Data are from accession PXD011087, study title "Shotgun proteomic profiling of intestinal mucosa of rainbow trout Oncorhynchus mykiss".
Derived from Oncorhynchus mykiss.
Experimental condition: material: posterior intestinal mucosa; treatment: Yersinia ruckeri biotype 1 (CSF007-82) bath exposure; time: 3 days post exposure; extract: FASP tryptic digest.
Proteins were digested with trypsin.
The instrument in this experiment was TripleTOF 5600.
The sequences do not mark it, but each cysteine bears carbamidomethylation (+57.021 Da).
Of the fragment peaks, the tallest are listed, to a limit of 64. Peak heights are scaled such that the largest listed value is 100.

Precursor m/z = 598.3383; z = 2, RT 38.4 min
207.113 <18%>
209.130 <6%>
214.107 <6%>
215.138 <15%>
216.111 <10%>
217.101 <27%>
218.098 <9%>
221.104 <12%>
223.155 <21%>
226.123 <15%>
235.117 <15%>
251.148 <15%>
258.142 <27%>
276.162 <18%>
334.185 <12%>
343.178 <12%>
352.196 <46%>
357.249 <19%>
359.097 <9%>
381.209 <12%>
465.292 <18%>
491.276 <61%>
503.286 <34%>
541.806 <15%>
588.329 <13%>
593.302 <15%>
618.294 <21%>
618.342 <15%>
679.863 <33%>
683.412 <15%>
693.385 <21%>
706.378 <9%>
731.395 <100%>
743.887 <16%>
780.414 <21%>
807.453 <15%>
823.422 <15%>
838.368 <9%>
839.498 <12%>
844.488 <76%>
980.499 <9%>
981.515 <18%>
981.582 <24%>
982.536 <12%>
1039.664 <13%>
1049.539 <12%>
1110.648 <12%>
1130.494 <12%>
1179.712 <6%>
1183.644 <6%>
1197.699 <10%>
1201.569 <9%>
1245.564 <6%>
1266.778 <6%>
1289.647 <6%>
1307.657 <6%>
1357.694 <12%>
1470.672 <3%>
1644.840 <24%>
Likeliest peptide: LTHILDGGIEK
ID confidence: 99%
Next best: none
PTMs: none; Elemental formula: C53H90N14O17; Bonds covered: 7 of 10; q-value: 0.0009; Measured neutral mass: 1194.662 Da; Residues the ladder does not order: L5-D6, E10-K11
Peak labels: [(276.162, "y(2)"), (503.286, "y(5)"), (731.395, "y(7)"), (844.488, "y(8)"), (491.276, "y(9)++"), (541.806, "y(10)++"), (215.138, "b(2)"), (352.196, "b(3)"), (465.292, "b(4)"), (693.385, "b(6)"), (807.453, "b(8)"), (258.142, "y(2)-H2O"), (334.185, "b(3)-H2O")]